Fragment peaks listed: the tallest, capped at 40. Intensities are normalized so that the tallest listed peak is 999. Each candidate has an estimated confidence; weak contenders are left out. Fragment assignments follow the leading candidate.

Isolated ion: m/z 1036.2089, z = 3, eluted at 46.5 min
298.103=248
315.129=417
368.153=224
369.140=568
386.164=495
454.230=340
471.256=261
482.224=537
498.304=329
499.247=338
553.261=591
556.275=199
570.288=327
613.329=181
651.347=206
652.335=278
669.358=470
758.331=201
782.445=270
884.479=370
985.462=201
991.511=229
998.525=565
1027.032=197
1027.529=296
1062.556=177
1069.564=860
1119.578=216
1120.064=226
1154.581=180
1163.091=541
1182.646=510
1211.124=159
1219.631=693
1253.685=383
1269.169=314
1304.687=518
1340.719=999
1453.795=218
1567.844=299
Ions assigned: y13 (1340.719), y10 (1069.564), y24^2+ (1219.631), b6-NH3 (553.261), b4-NH3 (369.140), y9 (998.525), y23^2+ (1163.091), b5-NH3 (482.224), y26^2+ (1304.687), y11 (1182.646), b4 (386.164), b7 (669.358), b3 (315.129), y12 (1253.685), y8 (884.479), b5 (499.247), y4 (498.304), b6 (570.288), y25^2+ (1269.169), y15 (1567.844), y20^2+ isotope (1027.529), b7-NH3 (652.335), b8 (782.445), a5 (471.256), b3-NH3 (298.103), y19^2+ (991.511), b4-H2O (368.153), y14 (1453.795), y22^2+ (1119.578), b7-H2O (651.347), y20^2+ (1027.032), y5 (613.329), y23-NH3^2+ (1154.581), y21^2+ (1062.556), y24-NH3^2+ (1211.124)
Candidate: QGEAIAVLSNAAGEDINISALANGTLDHLTK (99%)
Molecular formula: C132H220N38O48
Calculated mass: 3105.5942 Da
Precursor error: +3.4 ppm
Intensity explained: 92%
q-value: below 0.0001
Protein: Amino acid carrier protein (Celly_0537, F0RA43)
Protein positions: 167-197
Organism: Cellulophaga lytica
Precursor neutral mass: 3105.605 Da
Residues the ladder does not order: Q1-E3, G13-I16, G24-L26, H28-K31

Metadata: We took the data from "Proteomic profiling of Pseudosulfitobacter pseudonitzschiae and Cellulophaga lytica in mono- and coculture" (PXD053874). The study's record names Cellulophaga lytica and Pseudosulfitobacter pseudonitzschiae. Sample details: material: cells from agar colonies; medium: RMAR agar (1.2% agar). Proteins were cut into peptides with trypsin. Fragment spectra were generated by HCD and measured on Orbitrap Exploris 480.